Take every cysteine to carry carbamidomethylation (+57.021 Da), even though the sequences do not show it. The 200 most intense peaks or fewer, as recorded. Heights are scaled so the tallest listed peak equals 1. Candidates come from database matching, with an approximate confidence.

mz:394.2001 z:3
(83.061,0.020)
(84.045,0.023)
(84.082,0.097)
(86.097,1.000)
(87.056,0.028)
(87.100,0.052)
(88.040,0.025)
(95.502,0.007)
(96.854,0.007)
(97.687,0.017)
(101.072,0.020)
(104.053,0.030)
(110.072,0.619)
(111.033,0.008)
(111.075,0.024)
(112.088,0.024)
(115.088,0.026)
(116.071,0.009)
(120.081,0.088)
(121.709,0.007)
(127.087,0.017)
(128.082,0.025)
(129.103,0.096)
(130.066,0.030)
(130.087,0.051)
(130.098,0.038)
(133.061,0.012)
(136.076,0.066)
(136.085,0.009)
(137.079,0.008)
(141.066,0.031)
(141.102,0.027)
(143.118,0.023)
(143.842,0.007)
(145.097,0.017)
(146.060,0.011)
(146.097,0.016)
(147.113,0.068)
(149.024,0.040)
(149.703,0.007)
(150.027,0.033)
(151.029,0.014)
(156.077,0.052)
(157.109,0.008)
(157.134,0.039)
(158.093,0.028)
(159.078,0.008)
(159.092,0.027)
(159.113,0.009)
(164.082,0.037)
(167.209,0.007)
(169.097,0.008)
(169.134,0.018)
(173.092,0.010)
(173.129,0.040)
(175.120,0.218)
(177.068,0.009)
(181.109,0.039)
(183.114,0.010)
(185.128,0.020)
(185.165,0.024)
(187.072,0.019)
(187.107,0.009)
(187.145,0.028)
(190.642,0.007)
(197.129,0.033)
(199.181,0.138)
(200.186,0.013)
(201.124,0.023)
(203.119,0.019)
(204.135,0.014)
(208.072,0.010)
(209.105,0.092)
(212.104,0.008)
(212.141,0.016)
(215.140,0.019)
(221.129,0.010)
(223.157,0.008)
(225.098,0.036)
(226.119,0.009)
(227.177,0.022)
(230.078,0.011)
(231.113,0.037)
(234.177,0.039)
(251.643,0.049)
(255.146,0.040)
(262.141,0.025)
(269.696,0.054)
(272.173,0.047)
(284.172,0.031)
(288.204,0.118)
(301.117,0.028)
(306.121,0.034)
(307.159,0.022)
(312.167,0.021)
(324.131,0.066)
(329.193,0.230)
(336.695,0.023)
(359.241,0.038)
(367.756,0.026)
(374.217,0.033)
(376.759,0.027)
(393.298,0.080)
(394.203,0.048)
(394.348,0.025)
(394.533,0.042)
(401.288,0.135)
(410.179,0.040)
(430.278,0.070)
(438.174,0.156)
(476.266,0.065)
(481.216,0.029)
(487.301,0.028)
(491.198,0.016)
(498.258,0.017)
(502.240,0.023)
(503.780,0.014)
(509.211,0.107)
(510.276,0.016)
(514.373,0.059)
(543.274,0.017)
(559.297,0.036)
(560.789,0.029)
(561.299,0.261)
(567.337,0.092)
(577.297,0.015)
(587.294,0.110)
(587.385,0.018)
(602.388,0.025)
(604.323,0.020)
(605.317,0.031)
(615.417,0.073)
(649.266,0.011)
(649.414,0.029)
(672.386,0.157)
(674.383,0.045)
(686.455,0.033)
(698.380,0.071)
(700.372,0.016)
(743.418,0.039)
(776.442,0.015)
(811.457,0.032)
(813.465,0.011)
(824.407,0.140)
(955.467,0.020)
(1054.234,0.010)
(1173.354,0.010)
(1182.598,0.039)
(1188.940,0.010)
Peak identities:
imm(L/I) 86.10
imm(N) 87.06
imm(L/I) isotope 87.10
imm(D) 88.04
imm(H) 110.07
imm(H) isotope 111.08
imm(R-NH3) 112.09
imm(F) 120.08
y1-H2O 157.11
AL-CO internal 157.13
y1-NH3 158.09
AD-CO internal 159.08
LT[Dehydrated]-CO internal 169.13
y1 175.12
a2 181.11
AL internal 185.13
AD internal 187.07
LT[Dehydrated] internal 197.13
T[Dehydrated]F-CO internal 203.12
b2 209.11
DN internal 230.08
T[Dehydrated]F internal 231.11
y2-NH3 255.15
y2 272.17
ADN internal 301.12
b3-H2O 306.12
y3-NH3 312.17
b3 324.13
y3 329.19
y6(2+) 336.70
precursor(3+) 394.20
a4 410.18
b4 438.17
y4 476.27
a5 481.22
b5-H2O 491.20
b5 509.21
y5 559.30
y6 672.39
y7 743.42
y9-NH3 955.47
Proposed sequence: HADNALT[Dehydrated]FGPR (90%)
Formula: C52H77N17O15; Precursor error: -0.0 ppm; Cleavages seen: 9 of 10; Protein match: Large ribosomal subunit protein uL6 (rplF, A0ABD0BZV8); Position in protein: 45-55

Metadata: Sample: Enterobacter cloacae. The sample: strain: ATCC 23355; material: cell lysate; extract: streptavidin enrichment of click-labelled proteins. Protein digestion was performed with trypsin. Data were collected on Q Exactive Plus. Note that fragments of known charge are reported as if singly charged.